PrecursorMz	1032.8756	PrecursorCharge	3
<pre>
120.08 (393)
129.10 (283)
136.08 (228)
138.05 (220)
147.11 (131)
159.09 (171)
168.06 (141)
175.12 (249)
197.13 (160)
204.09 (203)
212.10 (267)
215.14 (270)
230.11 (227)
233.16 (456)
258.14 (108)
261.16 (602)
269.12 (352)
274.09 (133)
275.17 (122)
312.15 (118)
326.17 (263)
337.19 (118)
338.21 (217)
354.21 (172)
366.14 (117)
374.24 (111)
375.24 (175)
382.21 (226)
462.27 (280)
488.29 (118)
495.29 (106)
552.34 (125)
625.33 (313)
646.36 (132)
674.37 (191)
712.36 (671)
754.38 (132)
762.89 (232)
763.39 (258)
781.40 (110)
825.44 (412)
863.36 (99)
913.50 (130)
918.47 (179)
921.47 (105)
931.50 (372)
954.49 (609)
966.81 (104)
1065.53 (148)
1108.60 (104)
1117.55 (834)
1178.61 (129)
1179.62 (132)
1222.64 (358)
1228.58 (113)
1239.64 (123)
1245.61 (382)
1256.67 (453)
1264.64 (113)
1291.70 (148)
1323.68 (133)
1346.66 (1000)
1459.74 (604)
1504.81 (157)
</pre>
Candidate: IFLNWKEPLDPNGIITQYEISYSSIR (90%)
Chemical formula: C144H218N34O42
Share of listed intensity explained: 72%
Bonds covered: 17 of 25
Precursor neutral mass: 3095.605 Da
Matched peaks: 175.12 = y1, 462.27 = y4, 625.33 = y5, 712.36 = y6, 825.44 = y7, 954.49 = y8, 1117.55 = y9, 1245.61 = y10, 1346.66 = y11, 1459.74 = y12, 261.16 = b2, 374.24 = b3, 488.29 = b4, 674.37 = b5, 931.50 = b7, 1256.67 = b10, 762.89 = b13(2+), 1228.58 = y10-NH3, 913.50 = b7-H2O, 1239.64 = b10-NH3, 754.38 = b13-NH3(2+), 233.16 = a2, 197.13 = IT-H2O internal, 212.10 = PN internal, 215.14 = IT internal, 230.11 = TQ internal, 258.14 = KE internal, 269.12 = PNG internal, 326.17 = PLD internal, 382.21 = PNGI internal, 495.29 = PNGII internal, 120.08 = imm(F), 136.08 = imm(Y), 159.09 = imm(W), 763.39 = b13(2+) isotope

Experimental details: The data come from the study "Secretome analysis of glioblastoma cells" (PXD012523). The sample was obtained from Homo sapiens. The peptides result from digestion with trypsin. Precursors were fragmented using HCD; instrument: Q Exactive.